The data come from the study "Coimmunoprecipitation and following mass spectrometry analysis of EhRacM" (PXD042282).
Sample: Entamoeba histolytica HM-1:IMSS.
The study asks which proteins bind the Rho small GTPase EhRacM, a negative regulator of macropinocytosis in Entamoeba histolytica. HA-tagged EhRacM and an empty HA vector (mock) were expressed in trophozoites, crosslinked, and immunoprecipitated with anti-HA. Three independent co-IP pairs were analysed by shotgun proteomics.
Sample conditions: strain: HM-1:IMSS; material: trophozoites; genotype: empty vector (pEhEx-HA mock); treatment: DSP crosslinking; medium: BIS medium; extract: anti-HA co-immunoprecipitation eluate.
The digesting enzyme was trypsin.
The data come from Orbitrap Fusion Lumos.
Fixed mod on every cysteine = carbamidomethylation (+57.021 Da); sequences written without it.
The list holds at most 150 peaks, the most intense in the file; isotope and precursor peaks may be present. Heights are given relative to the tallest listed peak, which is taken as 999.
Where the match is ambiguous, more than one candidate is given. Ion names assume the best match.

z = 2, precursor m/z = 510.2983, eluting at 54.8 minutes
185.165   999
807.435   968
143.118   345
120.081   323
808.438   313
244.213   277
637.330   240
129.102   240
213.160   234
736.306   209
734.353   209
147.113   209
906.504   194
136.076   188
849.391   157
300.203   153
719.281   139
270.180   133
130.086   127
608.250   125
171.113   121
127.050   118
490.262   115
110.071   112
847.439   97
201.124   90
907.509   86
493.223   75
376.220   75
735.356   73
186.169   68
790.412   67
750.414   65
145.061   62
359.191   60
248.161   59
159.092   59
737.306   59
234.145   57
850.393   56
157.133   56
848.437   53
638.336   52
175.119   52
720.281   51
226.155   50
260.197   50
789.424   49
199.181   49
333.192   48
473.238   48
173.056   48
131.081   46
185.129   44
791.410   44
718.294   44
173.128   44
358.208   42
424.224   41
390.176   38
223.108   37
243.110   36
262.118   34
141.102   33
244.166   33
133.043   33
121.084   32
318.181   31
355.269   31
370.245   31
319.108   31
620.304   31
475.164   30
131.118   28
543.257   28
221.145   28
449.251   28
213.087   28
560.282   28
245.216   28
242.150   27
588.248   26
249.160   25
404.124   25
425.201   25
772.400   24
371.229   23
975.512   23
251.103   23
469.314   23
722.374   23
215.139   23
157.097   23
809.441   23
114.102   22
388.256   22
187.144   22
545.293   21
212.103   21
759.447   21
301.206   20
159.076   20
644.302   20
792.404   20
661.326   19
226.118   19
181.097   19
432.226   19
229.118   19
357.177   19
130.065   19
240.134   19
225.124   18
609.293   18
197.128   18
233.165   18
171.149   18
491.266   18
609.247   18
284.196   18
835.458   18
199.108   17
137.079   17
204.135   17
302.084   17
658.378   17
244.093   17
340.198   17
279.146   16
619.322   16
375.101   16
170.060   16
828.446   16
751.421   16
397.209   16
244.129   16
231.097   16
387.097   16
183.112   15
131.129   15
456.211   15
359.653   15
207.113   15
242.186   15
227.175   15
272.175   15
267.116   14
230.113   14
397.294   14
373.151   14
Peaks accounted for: imm(F) (120.081); imm(F) M+1 (121.084); y1-H2O+ (129.102); y1-NH3+ (130.086); internal GL-CO (143.118); y1+ (147.113); internal VG (157.097); internal GL (171.113); a2+ (185.165); a2+ M+1 (186.169); internal QT-H2O (212.103); b2+ (213.160); internal QT (230.113); a3+ (242.186); internal NQ (243.110); y2+ (248.161); internal FN (262.118); b3+ (270.180); internal GLF (318.181); y3-H2O+ (358.208); y3-NH3+ (359.191); y3+ (376.220); internal FNQ (390.176); internal GLFN (432.226); y4-NH3+ (473.238); y4+ (490.262); y4+ M+1 (491.266); y5-H2O+ (619.322); y5-NH3+ (620.304); y5+ (637.330); y5+ M+1 (638.336); y6+ (750.414); y6+ M+1 (751.421); y7-H2O+ (789.424); y7-NH3+ (790.412); y7-NH3+ M+1 (791.410); y7+ (807.435); y7+ M+1 (808.438); y7+ M+2 (809.441); y8+ (906.504); y8+ M+1 (907.509)
Leading candidate: IVGLFNQTK
Confidence in the match: 99%
Molecular formula: C47H78N12O13
Theoretical neutral mass: 1018.5811 Da
Matched intensity: 55%
Cleavages seen: 8 of 8
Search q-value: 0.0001
Measured neutral mass: 1018.582 Da
Residues the ladder does not order: none